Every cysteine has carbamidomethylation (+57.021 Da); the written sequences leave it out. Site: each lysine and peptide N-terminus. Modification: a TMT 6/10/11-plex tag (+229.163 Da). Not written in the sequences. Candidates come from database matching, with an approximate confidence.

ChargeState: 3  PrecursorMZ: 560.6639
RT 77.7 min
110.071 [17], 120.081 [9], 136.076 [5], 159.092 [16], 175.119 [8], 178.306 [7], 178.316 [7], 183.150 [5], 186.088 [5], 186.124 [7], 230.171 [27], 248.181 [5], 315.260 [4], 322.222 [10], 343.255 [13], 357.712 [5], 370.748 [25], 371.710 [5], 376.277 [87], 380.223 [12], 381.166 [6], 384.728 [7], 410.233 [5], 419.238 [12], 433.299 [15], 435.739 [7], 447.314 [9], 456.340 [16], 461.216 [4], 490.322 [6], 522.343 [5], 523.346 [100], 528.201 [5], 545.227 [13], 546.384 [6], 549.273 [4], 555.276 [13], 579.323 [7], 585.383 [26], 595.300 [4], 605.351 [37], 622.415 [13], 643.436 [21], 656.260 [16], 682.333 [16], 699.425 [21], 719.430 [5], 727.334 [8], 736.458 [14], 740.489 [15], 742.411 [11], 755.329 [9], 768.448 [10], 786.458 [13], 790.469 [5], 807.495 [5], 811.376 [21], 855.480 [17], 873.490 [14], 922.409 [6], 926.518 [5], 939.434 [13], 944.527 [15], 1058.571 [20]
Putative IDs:
1) LLENSSANVFK, 0.99
Intensity explained: 50% | Neutral mass: 1678.970 Da | Residues whose order the peaks leave open: none
Peak identities:
immonium F	120.081
AN internal	186.088
cleaved tag	230.171
a1+	315.260
b1+	343.255
y1+	376.277
b2+	456.340
y2+	523.346
b3+	585.383
y3+	622.415
b4+	699.425
y4-NH3+	719.430
y4+	736.458
b5-H2O+	768.448
b5+	786.458
y5-NH3+	790.469
y5+	807.495
b6-H2O+	855.480
b6+	873.490
b7-H2O+	926.518
b7+	944.527
b8+	1058.571
Probably mixed in: IFDHQESSFWR (3+, m/z 560.95): y1+ 175.119, b2+ 490.322, y4+ 595.300, b3+ 605.351, y5+ 682.333, b4+ 742.411, y6+ 811.376, y7+ 939.434

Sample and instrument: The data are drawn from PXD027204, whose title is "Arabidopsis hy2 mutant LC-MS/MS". Sample organism: Arabidopsis thaliana. Seedlings lysed in urea/SDS buffer, FASP digestion, TMT6 labelling, offline pre-fractionation on Ultimate 3000, nano-LC-MS/MS on Orbitrap Fusion Lumos with EASY-nLC; Proteome Discoverer 2.1 and Scaffold Q+. The sample: strain: Col-4; material: seedlings; genotype: wild type; medium: half-strength Murashige and Skoog, 1% sucrose, agar; fraction: 5. Proteolysis: trypsin. Precursors were fragmented using HCD; instrument: Orbitrap Fusion Lumos.